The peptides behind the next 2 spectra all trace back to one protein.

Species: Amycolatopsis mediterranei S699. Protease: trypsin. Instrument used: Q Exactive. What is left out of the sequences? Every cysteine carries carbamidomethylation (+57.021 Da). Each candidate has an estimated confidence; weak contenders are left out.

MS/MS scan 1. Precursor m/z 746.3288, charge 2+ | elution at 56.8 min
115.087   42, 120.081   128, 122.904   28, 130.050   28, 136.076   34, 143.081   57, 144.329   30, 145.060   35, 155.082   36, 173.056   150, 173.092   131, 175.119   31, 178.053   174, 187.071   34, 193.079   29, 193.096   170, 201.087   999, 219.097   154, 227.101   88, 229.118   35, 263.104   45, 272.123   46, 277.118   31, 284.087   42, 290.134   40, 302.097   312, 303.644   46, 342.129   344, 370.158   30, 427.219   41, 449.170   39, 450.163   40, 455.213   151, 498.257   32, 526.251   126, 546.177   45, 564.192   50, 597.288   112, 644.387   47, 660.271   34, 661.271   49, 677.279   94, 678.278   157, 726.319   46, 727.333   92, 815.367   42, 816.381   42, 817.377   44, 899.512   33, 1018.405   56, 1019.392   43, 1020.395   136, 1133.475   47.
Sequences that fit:
- DGEFDLPEDLAAEA - very strong
Ions assigned:
mz,ion
115.087,int AA-CO
120.081,imm. F
143.081,int AA
145.060,a2
173.056,b2
187.071,int GE
201.087,y2-H2O
219.097,y2
227.101,int PE
229.118,int DL
263.104,int FD
272.123,y3-H2O
277.118,int EF
284.087,b3-H2O
290.134,y3
302.097,b3
342.129,int PED
449.170,b4
455.213,int DLPE
526.251,int PEDLA
546.177,b5-H2O
564.192,b5
597.288,int PEDLAA
677.279,b6
815.367,y8
1018.405,b9

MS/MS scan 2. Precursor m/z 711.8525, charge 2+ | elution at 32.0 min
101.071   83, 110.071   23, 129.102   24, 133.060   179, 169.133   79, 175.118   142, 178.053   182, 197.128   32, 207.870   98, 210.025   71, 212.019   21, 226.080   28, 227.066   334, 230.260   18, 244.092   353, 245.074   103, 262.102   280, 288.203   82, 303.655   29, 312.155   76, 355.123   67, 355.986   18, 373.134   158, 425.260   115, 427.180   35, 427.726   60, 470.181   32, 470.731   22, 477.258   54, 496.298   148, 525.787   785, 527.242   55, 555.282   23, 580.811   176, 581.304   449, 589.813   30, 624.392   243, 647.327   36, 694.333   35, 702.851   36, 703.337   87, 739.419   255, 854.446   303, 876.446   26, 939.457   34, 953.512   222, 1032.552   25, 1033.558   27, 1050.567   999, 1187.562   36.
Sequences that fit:
- [+42.0106]-SDQPVDDKAHIR - very strong
Ions assigned:
mz,ion
101.071,imm. Q
110.071,imm. H
169.133,int PV-CO
175.118,y1
197.128,int PV
227.066,b2-H2O
244.092,int DQ
245.074,b2
288.203,y2
312.155,int PVD
355.123,b3-H2O
373.134,b3
425.260,y3
427.180,int PVDD
427.726,y7++
470.181,b4
477.258,y8++
496.298,y4
525.787,y9++
580.811,y10-H2O++
581.304,y10-NH3++
589.813,y10++
624.392,y5
647.327,y11++
702.851,p-H2O++
703.337,p-NH3++
739.419,y6
854.446,y7
953.512,y8
1032.552,y9-H2O
1033.558,y9-H2O iso1
1050.567,y9

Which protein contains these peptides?
DUF397 domain-containing protein (RAM_08575, A0A9R0NT87).

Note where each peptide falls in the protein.
SDQPVDDKAHIR (2-13), DGEFDLPEDLAAEA (80-93).

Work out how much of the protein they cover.
In residues: 26 of 93, or 28%.